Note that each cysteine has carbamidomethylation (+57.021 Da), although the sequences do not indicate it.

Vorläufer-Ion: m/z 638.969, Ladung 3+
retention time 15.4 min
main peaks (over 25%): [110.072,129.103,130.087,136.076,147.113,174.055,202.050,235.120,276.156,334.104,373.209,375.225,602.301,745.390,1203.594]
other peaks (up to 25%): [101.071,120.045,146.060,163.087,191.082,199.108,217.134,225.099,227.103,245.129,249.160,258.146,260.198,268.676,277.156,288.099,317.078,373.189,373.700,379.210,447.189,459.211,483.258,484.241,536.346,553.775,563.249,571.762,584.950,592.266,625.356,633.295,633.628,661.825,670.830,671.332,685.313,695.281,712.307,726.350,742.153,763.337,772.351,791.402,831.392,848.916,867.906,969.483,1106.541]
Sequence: W[Dioxidation]DLQHPHSHPFQPEK (0.90)
Backbone bonds with an ion: 11 of 14
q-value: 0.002
From protein: Hepatocyte growth factor-like protein (Mst1, P26928)
Taxon: Mus musculus
Measured neutral mass: 1913.885 Da
Ion assignments:
101.071 Imm-Q
110.072 Imm-H
129.103 y_1-H2O
130.087 y_1-NH3
147.113 y_1
191.082 a_1
199.108 internal-PE-CO
217.134 internal-PF-CO
225.099 internal-HS
227.103 internal-PE
235.120 internal-HP
245.129 internal-PF
258.146 y_2-H2O
276.156 y_2
334.104 b_2
373.189 internal-PFQ
373.209 y_3
379.210 internal-LQH
447.189 b_3
459.211 internal-HPHS
483.258 y_4-H2O
484.241 y_4-NH3
553.775 y_9^2
602.301 y_10^2
633.295 prec-NH3^3
633.628 prec-NH3^3 13C
661.825 y_11-H2O^2
670.830 y_11^2
671.332 y_11^2 13C
695.281 b_5-NH3
712.307 b_5
726.350 y_12-NH3^2
745.390 y_6
763.337 b_12-NH3^2
791.402 y_13^2
848.916 y_14^2
969.483 y_8
1106.541 y_9
1203.594 y_10

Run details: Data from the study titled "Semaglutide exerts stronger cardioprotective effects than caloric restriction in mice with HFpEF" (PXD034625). The sample material stems from Mus musculus. The peptides result from digestion with trypsin. These are HCD spectra.